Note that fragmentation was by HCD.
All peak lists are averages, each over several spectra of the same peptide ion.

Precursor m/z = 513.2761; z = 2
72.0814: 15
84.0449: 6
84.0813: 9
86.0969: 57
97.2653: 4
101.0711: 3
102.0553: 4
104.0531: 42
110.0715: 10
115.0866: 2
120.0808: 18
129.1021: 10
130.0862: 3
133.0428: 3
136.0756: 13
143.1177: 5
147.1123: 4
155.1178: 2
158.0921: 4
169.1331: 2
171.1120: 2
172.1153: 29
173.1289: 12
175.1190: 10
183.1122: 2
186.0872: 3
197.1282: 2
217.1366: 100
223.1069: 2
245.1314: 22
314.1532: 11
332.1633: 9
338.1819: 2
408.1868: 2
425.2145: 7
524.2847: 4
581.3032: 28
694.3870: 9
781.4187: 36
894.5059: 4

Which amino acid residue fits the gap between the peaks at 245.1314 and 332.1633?
The match is serine (S): gap 87.0319, residue mass 87.0320.

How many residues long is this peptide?
Its length is 9 residues.

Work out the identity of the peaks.
a2 217.1366; immonium L/I 86.0969; immonium M 104.0531; y7 781.4187; y5 581.3032; b2 245.1314; immonium V 72.0814; immonium Y 136.0756; b3-H2O 314.1532; y1 175.1190; y6 694.3870; b3 332.1633; y3 425.2145; internal LG-CO 143.1177; y8 894.5059; y1-NH3 158.0921; y4 524.2847; internal LG 171.1120; y3-NH3 408.1868; y2 338.1819

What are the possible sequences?
MLSLGVSYR
How sure: almost certain
Could also be: -

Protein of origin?
Outer membrane protein A (ompA, P0A910), residues 182 to 190.

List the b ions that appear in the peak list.
b2 and b3.

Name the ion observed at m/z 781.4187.
The m/z 781.4187 peak is y7, meaning the last 7 residues (SLGVSYR), charge 1+.

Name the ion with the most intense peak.
m/z 217.1366, ion a2, the first 2 residues (ML), charge 1+, minus CO.